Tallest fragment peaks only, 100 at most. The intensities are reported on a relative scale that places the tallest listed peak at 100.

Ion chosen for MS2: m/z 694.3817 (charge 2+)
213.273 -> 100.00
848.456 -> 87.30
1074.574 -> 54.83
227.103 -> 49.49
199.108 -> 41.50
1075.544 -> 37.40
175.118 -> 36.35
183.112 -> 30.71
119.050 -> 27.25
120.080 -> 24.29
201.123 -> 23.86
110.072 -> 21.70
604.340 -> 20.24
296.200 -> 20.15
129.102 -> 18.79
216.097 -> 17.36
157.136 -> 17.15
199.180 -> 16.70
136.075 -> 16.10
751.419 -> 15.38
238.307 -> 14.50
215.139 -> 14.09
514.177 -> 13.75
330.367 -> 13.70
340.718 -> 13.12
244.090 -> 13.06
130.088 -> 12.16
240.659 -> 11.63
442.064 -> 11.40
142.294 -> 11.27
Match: VTLPEPFTTVQR
Estimated confidence: high, 99%
Modifications: none; Elemental formula: C63H102N16O19; Calculated mass: 1386.7507 Da; Intensity explained: 39%; Cleavages seen: 6 of 11; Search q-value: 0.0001; Protein match: Uncharacterized methyltransferase Rv3342 (Rv3342, P9WK01); Taxon: Mycobacterium tuberculosis
Annotated peaks: {"120.080": "imm. F", "175.118": "y1", "183.112": "b2-H2O", "201.123": "b2", "296.200": "b3-H2O", "604.340": "y5", "751.419": "y6", "848.456": "y7", "1074.574": "y9"}

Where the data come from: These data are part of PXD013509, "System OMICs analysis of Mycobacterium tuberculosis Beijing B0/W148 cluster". Origin (species): Mycobacterium tuberculosis. The sample: material: cells; medium: Middlebrook 7H9 with OADC; extract: whole-cell lysate, in-gel trypsin digest. Digestion was done with trypsin. The instrument was Q Exactive.